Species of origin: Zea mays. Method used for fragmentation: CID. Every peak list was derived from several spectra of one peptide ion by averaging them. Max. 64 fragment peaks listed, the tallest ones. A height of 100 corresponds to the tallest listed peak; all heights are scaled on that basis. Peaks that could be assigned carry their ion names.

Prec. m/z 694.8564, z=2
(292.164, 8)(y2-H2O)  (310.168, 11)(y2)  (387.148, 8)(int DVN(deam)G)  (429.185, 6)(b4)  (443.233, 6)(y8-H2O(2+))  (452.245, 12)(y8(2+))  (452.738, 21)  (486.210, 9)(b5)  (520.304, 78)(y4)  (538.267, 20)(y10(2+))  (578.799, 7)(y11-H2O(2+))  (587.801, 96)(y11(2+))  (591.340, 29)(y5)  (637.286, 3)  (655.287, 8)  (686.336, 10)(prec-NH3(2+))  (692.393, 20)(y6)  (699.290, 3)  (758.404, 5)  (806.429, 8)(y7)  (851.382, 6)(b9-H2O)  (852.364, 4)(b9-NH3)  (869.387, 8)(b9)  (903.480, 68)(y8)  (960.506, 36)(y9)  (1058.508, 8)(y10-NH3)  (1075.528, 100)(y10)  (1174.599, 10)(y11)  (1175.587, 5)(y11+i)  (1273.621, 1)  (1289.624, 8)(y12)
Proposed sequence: VDVN(deam)GPNTAPIYK (0.99)
Modifications: deamidation on N4
Molecular formula: C62H97N15O21
Monoisotopic mass: 1387.6983 Da
Share of listed intensity explained: 93%
Order not shown by the fragments: P10-I11, Y12-K13